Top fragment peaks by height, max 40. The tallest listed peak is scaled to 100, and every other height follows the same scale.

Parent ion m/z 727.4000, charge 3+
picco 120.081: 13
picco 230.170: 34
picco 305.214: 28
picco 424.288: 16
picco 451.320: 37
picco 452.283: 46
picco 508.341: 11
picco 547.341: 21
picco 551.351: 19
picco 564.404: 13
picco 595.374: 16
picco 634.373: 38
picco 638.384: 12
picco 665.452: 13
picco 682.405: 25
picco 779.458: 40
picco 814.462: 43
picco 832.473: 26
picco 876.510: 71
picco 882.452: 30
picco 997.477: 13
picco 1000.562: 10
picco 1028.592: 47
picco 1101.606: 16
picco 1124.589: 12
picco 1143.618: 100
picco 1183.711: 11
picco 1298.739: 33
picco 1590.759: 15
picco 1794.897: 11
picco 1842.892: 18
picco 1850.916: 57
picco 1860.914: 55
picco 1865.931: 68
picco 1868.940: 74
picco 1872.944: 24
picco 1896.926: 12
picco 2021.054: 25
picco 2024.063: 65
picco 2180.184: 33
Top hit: [TMTpro]-FVSEDDRNTFTLK[TMTpro] (prob. 99%)
PTMs: a TMTpro tag on the N-terminus and a TMTpro tag on K13
Theoretical neutral mass: 2179.1770 Da
Precursor mass error: +0.5 ppm
Bond coverage: 8 of 12
Protein: Heat shock 70 kDa protein 4 (Hspa4, Q61316)
Species: Mus musculus
Observed mass: 2179.178 Da
Peak assignments: y1 = 451.320 | y2 = 564.404 | y3 = 665.452 | y7 = 1183.711 | y8 = 1298.739 | b1 = 452.283 | b2 = 551.351 | b3 = 638.384 | b5 = 882.452 | b6 = 997.477 | a1 = 424.288 | precursor = 2180.184 | Imm-F = 120.081 | whole tag = 305.214
Likely co-fragmented peptide: [TMTpro]-LESPTVSTLAPPSSGK[TMTpro]/3 at m/z 727.09, with y2 = 508.341 | b2 = 547.341 | y3 = 595.374 | b3 = 634.373 | y4 = 682.405 | y5 = 779.458 | b5 = 832.473 | y6 = 876.510

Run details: This one is from Mus musculus. The sample: material: chondrocytes; extract: total protein (unenriched); fraction: 08. Proteolysis was carried out with trypsin. Instrument | Orbitrap Fusion Lumos.